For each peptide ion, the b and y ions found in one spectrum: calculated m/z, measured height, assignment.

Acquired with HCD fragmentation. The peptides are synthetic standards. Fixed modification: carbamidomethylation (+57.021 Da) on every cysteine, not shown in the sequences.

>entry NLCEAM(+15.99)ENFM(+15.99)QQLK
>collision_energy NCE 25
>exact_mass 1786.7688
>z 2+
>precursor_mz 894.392
m/e,Abund,ion
147.113,0.260,y1
228.134,0.420,b2
260.197,0.290,y2
388.165,0.550,b3
388.255,0.210,y3
516.314,0.300,y4
517.208,0.240,b4
588.245,0.240,b5
600.773,0.020,y9++
636.292,0.030,y10++
663.349,0.370,y5
735.280,0.130,b6
780.828,1.000,y12++
810.418,0.360,y6
837.370,0.190,y13++
864.323,0.130,b7
924.461,0.580,y7
978.366,0.070,b8
1053.503,0.640,y8
1125.434,0.090,b9
1200.539,0.670,y9
1271.576,0.800,y10
1400.618,0.540,y11
1528.587,0.030,b12
1560.649,0.330,y12
1641.671,0.030,b13

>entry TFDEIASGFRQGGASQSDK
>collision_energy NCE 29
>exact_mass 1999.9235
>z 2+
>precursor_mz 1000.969
m/e,Abund,ion
147.113,0.170,y1
262.140,0.390,y2
349.172,0.450,y3
364.150,0.390,b3
493.193,1.000,b4
564.262,0.170,y5
606.277,0.170,b5
698.334,0.170,y14++
754.876,0.230,y15++
819.398,0.620,y16++
876.911,0.590,y17++
877.401,0.610,y9
1033.502,0.170,y10
1124.537,0.140,b10
1237.592,0.190,y12
1324.624,0.410,y13
1395.661,0.750,y14

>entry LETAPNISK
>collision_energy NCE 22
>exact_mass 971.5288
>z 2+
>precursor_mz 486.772
m/e,Abund,ion
147.113,0.010,y1
234.145,0.030,y2
243.134,0.650,b2
344.182,0.070,b3
365.708,0.020,y7++
415.219,0.030,b4
430.230,0.010,y8++
558.325,0.230,y5
629.362,0.120,y6
730.409,1.000,y7
859.452,0.100,y8

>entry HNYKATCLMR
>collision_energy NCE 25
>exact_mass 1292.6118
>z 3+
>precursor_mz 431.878
m/e,Abund,ion
175.119,0.270,y1
252.109,0.330,b2
272.137,0.070,b4++
290.141,0.100,y4++
306.159,0.170,y2
307.656,0.250,b5++
340.665,0.160,y5++
358.180,0.160,b6++
376.183,0.050,y6++
415.172,0.180,b3
419.243,0.450,y3
438.195,0.080,b7++
440.231,0.140,y7++
494.737,0.050,b8++
521.762,0.310,y8++
543.267,0.130,b4
578.784,0.750,y9++
579.274,1.000,y4
614.305,0.080,b5
680.322,0.620,y5
715.352,0.030,b6
751.359,0.480,y6
879.454,0.100,y7

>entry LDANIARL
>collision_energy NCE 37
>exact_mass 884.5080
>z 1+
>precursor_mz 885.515
m/e,Abund,ion
229.118,0.370,b2
288.203,0.060,y2
300.155,0.250,b3
359.240,0.080,y3
414.198,0.490,b4
472.324,0.040,y4
527.282,0.130,b5
598.320,0.020,b6
657.404,0.910,y6
754.421,0.060,b7
772.431,1.000,y7

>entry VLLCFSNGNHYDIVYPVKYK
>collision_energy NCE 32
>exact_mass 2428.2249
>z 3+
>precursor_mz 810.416
m/e,Abund,ion
147.113,0.060,y1
213.160,1.000,b2
310.176,0.260,y2
326.244,0.130,b3
399.231,0.020,y6++
438.271,0.230,y3
486.274,0.040,b4
537.340,0.040,y4
633.343,0.020,b5
634.392,0.630,y5
710.819,0.060,b12++
712.882,0.030,y11++
767.361,0.040,b13++
797.456,0.350,y6
816.896,0.030,b14++
855.436,0.100,y14++
891.439,0.020,b8
896.524,0.130,y7
898.952,0.380,y15++
946.954,0.020,b16++
972.486,0.600,y16++
1009.608,0.090,y8
1052.501,0.650,y17++
1109.043,0.530,y18++
1124.635,0.160,y9
1165.586,0.070,y19++
1287.698,0.130,y10
1420.631,0.100,b12
1424.757,0.060,y11
1538.800,0.020,y12
1595.822,0.040,y13
1796.897,0.040,y15

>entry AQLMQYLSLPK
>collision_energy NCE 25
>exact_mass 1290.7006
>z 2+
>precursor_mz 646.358
m/e,Abund,ion
147.113,0.020,y1
200.103,0.900,b2
244.166,0.350,y2
313.187,0.410,b3
357.250,0.090,y3
424.747,0.020,y7++
444.228,0.050,b4
444.282,0.160,y4
490.268,0.030,y8++
546.810,0.090,y9++
557.366,0.110,y5
572.286,0.040,b5
610.839,0.050,y10++
720.429,0.240,y6
735.349,0.030,b6
848.488,0.420,y7
935.466,0.030,b8
979.528,0.680,y8
1048.550,0.030,b9
1092.612,1.000,y9

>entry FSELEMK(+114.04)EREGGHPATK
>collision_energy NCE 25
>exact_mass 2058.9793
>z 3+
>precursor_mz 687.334
m/e,Abund,ion
147.113,0.050,y1
235.108,0.150,b2
248.160,0.080,y2
364.150,0.120,b3
416.250,0.090,y4
477.234,0.060,b4
541.273,0.120,y10++
606.277,0.060,b5
662.342,0.200,y11++
727.862,0.450,y12++
792.383,1.000,y13++
822.875,0.080,b13++
848.925,0.680,y14++
913.447,0.750,y15++
956.963,0.710,y16++
957.444,0.600,b16++